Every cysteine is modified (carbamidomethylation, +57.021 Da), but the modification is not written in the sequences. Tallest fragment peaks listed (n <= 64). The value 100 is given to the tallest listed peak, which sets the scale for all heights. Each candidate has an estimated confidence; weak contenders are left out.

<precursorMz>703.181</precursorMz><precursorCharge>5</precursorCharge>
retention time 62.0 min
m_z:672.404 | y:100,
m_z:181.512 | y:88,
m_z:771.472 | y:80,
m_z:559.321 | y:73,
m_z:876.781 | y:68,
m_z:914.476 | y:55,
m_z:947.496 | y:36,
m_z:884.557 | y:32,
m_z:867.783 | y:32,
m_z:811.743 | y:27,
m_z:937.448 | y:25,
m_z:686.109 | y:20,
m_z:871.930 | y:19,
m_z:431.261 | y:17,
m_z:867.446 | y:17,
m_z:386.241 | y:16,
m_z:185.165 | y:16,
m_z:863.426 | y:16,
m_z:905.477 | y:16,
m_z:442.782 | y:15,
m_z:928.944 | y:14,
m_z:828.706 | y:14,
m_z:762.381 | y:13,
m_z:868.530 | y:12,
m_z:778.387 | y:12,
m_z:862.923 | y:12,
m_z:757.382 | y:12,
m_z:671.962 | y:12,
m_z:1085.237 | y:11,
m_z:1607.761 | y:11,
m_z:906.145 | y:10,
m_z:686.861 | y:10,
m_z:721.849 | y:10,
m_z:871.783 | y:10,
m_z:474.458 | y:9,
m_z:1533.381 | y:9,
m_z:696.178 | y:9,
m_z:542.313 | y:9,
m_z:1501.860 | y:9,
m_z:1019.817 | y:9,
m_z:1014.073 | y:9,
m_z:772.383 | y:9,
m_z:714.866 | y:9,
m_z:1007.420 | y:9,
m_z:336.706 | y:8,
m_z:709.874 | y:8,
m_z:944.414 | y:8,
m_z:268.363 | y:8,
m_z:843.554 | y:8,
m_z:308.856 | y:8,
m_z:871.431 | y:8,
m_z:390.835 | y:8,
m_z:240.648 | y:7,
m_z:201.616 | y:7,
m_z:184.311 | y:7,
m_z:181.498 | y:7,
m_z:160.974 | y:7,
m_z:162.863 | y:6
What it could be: {"DSSSVHPEFRLWLTSMPSKVFPVLVLQNGIK": 0.90}
Mods: none
Bond coverage: 8 of 30
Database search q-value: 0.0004
Source protein: AAA+ ATPase domain-containing protein (CHLRE_14g627576v5, A0A2K3CYE9)
Location: 3660-3690
Protein's organism: Chlamydomonas reinhardtii
Precursor neutral mass: 3510.869 Da
Order not fixed by the main ion series: D1-S15, P17-V20, F21-V23, N28-K31
Peaks accounted for:
m_z:672.404 | y:100 | ion:y6,
m_z:181.512 | y:88 | ion:?,
m_z:771.472 | y:80 | ion:y7,
m_z:559.321 | y:73 | ion:y5,
m_z:876.781 | y:68 | ion:b23^3+,
m_z:914.476 | y:55 | ion:b24^3+,
m_z:947.496 | y:36 | ion:b25^3+,
m_z:884.557 | y:32 | ion:y8,
m_z:867.783 | y:32 | ion:?,
m_z:811.743 | y:27 | ion:?,
m_z:937.448 | y:25 | ion:b16^2+,
m_z:686.109 | y:20 | ion:?,
m_z:871.930 | y:19 | ion:b15^2+,
m_z:431.261 | y:17 | ion:y4,
m_z:867.446 | y:17 | ion:?,
m_z:386.241 | y:16 | ion:y7^2+,
m_z:185.165 | y:16 | ion:?,
m_z:863.426 | y:16 | ion:b15-H2O^2+ isotope,
m_z:905.477 | y:16 | ion:?,
m_z:442.782 | y:15 | ion:y8^2+,
m_z:928.944 | y:14 | ion:b16-NH3^2+,
m_z:828.706 | y:14 | ion:?,
m_z:762.381 | y:13 | ion:b20^3+,
m_z:868.530 | y:12 | ion:?,
m_z:778.387 | y:12 | ion:?,
m_z:862.923 | y:12 | ion:b15-H2O^2+,
m_z:757.382 | y:12 | ion:?,
m_z:671.962 | y:12 | ion:?,
m_z:1085.237 | y:11 | ion:?,
m_z:1607.761 | y:11 | ion:?,
m_z:906.145 | y:10 | ion:?,
m_z:686.861 | y:10 | ion:?,
m_z:721.849 | y:10 | ion:?,
m_z:871.783 | y:10 | ion:?,
m_z:474.458 | y:9 | ion:?,
m_z:1533.381 | y:9 | ion:?,
m_z:696.178 | y:9 | ion:?,
m_z:542.313 | y:9 | ion:?,
m_z:1501.860 | y:9 | ion:?,
m_z:1019.817 | y:9 | ion:?,
m_z:1014.073 | y:9 | ion:?,
m_z:772.383 | y:9 | ion:?,
m_z:714.866 | y:9 | ion:?,
m_z:1007.420 | y:9 | ion:?,
m_z:336.706 | y:8 | ion:y6^2+,
m_z:709.874 | y:8 | ion:?,
m_z:944.414 | y:8 | ion:?,
m_z:268.363 | y:8 | ion:?,
m_z:843.554 | y:8 | ion:?,
m_z:308.856 | y:8 | ion:?,
m_z:871.431 | y:8 | ion:?,
m_z:390.835 | y:8 | ion:?,
m_z:240.648 | y:7 | ion:?,
m_z:201.616 | y:7 | ion:?,
m_z:184.311 | y:7 | ion:?,
m_z:181.498 | y:7 | ion:?,
m_z:160.974 | y:7 | ion:?,
m_z:162.863 | y:6 | ion:?

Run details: Sampled organism(s): Chlamydomonas reinhardtii. The study determines the structure of retrograde intraflagellar transport trains in Chlamydomonas cilia using cryo-electron tomography and in situ cross-linking mass spectrometry. Cilia from a temperature-sensitive dynein-2 mutant, shifted to the restrictive temperature to enrich retrograde trains, were cross-linked with DSSO during deciliation. Size-exclusion fractions of the digest were analysed by LC-MS in two independent preparations. Experimental condition: strain: CC-4422 (dhc1b-3, mt+); genotype: dhc1b-3 temperature-sensitive dynein-2 heavy chain mutant; material: cilia; treatment: 34 °C for 10 hours, in situ DSSO cross-linking; medium: Tris-acetate-phosphate (TAP); extract: DSSO cross-linked peptides, size exclusion chromatography fraction; fraction: SEC A4. The peptides result from digestion with trypsin. Recorded on Orbitrap Eclipse.